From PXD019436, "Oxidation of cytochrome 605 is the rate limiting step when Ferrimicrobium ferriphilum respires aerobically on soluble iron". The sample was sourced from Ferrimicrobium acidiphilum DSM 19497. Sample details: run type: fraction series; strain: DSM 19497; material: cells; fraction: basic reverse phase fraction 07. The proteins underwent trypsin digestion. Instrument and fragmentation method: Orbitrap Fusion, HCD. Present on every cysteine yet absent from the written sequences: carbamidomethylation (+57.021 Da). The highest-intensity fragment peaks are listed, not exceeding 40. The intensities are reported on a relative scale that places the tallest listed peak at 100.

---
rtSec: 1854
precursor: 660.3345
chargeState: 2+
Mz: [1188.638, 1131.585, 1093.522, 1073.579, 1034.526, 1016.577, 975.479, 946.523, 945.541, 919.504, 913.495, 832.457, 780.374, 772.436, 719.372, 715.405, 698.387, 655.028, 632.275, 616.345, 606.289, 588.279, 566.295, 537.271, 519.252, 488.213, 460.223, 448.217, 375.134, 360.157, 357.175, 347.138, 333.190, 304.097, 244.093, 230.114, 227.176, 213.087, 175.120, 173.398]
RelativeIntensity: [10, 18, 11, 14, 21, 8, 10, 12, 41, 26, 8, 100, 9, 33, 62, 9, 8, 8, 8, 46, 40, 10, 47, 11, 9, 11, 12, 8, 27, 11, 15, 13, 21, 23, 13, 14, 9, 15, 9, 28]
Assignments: y1 = 175.120, internal II = 227.176, internal DGA = 244.093, b3 = 304.097, y3 = 333.190, a4 = 347.138, b4 = 375.134, y4 = 448.217, a5 = 460.223, b5 = 488.213, y5 = 519.252, y6-H2O = 588.279, y6 = 606.289, y7 = 719.372, y8 = 832.457, y9 = 945.541, y10 = 1016.577, y12 = 1188.638
Assignment: MDGAIILSAN(+0.98)GTR, probability 99%
PTMs: deamidation on N10
Theoretical neutral mass: 1318.6551 Da
Intensity explained: 53%
Cleavages seen: 10 of 12
Taxon: Ferrimicrobium acidiphilum
Precursor neutral mass: 1318.654 Da
Residues whose order the peaks leave open: D2-G3, G11-T12